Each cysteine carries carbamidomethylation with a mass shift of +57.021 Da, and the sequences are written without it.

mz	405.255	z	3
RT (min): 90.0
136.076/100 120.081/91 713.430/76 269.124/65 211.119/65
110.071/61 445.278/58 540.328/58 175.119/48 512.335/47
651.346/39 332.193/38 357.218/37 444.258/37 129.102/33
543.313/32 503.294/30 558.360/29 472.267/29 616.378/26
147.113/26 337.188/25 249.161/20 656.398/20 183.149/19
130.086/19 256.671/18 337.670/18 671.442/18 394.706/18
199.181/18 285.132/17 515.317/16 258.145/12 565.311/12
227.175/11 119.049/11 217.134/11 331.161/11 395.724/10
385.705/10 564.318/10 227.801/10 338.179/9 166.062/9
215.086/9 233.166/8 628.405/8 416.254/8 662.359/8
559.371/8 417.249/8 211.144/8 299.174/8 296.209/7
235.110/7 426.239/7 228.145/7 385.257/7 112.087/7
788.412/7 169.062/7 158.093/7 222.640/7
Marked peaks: 147.11 -> y1 | 332.19 -> y3 | 445.28 -> y4 | 558.36 -> y5 | 671.44 -> y6 | 331.16 -> b3 | 543.31 -> b5 | 656.40 -> b6 | 129.10 -> y1-H2O | 130.09 -> y1-NH3 | 258.15 -> y2-NH3 | 426.24 -> b4-H2O | 515.32 -> a5 | 628.41 -> a6
Peptide call: KSDIVLLLGQK
Est. probability: 99%
Mods: none | Elemental formula: C55H100N14O16 | Calculated monoisotopic mass: 1212.7442 Da | Share of listed intensity explained: 22% | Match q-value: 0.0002 | From protein: Tyrosine-protein kinase Fer (Fer, P70451) | Position in protein: 347-357 | Protein's organism: Mus musculus | Observed mass: 1212.743 Da | Residues the ladder does not order: K1-D3, I4-V5, G9-Q10

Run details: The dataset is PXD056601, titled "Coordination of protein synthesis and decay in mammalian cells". Sample source (organism): Mus musculus. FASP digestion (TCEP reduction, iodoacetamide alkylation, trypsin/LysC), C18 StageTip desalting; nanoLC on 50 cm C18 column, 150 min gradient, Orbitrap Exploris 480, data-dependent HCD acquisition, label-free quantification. Proteolysis was carried out with trypsin. Data were collected with HCD fragmentation on Orbitrap Exploris 480.